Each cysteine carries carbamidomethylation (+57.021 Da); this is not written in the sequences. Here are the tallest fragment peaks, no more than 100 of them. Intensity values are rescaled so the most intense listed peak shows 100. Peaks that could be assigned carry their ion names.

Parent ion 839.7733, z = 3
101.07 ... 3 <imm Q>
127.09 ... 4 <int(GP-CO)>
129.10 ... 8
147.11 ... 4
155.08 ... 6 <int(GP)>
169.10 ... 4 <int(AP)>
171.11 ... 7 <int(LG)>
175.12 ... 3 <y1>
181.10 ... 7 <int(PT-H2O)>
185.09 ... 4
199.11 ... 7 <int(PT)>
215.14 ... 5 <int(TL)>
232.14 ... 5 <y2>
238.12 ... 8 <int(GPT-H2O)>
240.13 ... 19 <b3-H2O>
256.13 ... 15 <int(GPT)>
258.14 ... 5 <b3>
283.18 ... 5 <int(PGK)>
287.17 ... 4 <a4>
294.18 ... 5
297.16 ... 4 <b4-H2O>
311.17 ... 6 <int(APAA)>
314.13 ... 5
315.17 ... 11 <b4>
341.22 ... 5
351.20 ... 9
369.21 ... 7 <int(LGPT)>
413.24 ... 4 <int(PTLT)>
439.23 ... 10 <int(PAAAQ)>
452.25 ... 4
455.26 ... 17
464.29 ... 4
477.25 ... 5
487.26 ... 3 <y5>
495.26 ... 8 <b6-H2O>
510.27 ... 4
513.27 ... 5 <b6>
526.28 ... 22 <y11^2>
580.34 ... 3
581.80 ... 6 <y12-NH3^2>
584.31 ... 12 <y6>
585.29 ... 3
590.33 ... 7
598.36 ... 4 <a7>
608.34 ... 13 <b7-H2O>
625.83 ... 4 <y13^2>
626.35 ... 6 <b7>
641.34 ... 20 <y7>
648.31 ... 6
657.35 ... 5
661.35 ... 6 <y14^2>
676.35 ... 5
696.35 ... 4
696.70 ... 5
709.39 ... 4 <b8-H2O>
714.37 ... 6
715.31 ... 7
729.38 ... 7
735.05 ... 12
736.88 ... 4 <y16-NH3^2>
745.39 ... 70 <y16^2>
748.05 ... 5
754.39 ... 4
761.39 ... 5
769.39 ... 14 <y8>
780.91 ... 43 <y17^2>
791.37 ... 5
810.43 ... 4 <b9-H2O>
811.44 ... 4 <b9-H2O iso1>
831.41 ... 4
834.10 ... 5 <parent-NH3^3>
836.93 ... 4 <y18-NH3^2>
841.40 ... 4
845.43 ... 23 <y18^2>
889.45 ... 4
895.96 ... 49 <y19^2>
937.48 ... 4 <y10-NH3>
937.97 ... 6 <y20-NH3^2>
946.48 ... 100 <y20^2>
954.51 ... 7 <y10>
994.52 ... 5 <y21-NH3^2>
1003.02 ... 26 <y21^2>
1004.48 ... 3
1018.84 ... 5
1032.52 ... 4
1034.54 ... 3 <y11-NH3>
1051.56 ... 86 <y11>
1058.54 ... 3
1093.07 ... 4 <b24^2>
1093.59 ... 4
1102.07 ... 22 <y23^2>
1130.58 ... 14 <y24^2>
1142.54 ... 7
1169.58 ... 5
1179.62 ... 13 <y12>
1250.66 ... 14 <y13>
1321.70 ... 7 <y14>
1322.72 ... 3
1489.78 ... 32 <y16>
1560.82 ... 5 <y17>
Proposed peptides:
- GSLGPTLTTEAPAAAQPGKQGPPGTGR 99%
Monoisotopic mass: 2516.2983 Da; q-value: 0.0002; Protein: Myosin light chain kinase 3 (MYLK3, Q32MK0); Order not shown by the fragments: G1-L3, P5-T6, P12-A13, G18-K19, P23-G24

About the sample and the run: The biological material was derived from Homo sapiens. Sample details: material: right atrium biopsy; clinical group: mitral valve regurgitation; fraction: 3. The proteins were cleaved with trypsin. Which instrument and fragmentation? Q Exactive and HCD.